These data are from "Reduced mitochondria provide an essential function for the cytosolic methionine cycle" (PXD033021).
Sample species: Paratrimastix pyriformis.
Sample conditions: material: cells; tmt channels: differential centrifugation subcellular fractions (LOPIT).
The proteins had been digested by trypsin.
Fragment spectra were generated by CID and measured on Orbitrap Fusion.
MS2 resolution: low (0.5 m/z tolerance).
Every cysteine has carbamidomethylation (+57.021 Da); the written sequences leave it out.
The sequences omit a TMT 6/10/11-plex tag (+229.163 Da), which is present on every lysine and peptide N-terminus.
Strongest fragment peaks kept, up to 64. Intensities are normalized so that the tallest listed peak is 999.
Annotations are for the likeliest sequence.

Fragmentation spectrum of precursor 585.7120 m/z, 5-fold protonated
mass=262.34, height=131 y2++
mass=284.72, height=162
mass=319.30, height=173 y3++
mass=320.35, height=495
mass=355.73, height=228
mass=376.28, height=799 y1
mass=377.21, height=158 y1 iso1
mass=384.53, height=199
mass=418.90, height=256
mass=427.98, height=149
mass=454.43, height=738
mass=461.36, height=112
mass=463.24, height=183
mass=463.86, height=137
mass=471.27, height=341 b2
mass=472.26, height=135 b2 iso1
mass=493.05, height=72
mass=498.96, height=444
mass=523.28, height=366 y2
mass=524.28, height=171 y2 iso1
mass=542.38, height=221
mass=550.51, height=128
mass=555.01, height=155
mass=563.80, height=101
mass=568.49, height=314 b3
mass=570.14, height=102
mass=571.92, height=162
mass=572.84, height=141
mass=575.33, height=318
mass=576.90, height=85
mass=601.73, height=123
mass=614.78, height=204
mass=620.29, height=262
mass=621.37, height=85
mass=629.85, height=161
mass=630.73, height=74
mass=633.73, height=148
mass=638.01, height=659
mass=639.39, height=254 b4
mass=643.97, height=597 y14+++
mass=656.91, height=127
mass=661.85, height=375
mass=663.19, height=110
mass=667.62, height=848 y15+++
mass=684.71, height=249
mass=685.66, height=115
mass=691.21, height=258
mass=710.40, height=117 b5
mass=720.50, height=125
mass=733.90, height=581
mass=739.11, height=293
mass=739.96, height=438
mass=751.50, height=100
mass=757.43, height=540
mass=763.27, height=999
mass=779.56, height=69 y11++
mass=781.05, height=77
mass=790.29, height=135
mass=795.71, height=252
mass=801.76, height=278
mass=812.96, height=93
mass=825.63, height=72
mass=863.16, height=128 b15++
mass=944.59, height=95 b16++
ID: IQPAAGSAASQRPPYYVDDANFK
Confidence: confident
Competing matches: none close
Modified residues: only the fixed ones
Intensity explained: 29%
Bond coverage: 12 of 22
Order not fixed by the main ion series: I1-Q2, G6-A8, S10-R12, P13-Y15, V17-A20